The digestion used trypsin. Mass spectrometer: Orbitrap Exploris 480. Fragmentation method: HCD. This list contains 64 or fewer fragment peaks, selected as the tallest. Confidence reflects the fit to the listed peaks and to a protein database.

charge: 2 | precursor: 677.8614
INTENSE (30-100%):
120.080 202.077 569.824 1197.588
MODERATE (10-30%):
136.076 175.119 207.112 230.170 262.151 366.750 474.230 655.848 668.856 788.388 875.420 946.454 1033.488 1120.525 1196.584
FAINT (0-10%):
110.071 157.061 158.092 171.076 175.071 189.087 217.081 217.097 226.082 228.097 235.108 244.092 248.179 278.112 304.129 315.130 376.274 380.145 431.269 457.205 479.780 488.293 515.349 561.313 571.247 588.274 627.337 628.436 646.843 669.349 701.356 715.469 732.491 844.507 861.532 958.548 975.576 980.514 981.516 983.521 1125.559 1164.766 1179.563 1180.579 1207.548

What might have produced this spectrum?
{"TDYNESLK(+229.16)R": 0.99}

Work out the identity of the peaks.
175.119 = y1 | 732.491 = y4 | 366.750 = y4²⁺ | 861.532 = y5 | 431.269 = y5²⁺ | 975.576 = y6 | 488.293 = y6²⁺ | 569.824 = y7²⁺ | 627.337 = y8²⁺ | 217.081 = b2 | 380.145 = b3 | 158.092 = y1-NH3 | 515.349 = y2-NH3 | 628.436 = y3-NH3 | 715.469 = y4-NH3 | 844.507 = y5-NH3 | 958.548 = y6-NH3 | 479.780 = y6-NH3²⁺ | 561.313 = y7-NH3²⁺ | 189.087 = a2 | 668.856 = p-H2O²⁺ | 669.349 = p-NH3²⁺ | 136.076 = immonium Y | 230.170 = intact tag

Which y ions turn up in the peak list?
y1, y4, y5, y6, y7 and y8.

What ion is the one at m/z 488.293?
You are looking at y6²⁺ at m/z 488.293, which corresponds to the last 6 residues (NESLKR), charge 2+.

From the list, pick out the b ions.
b2 and b3.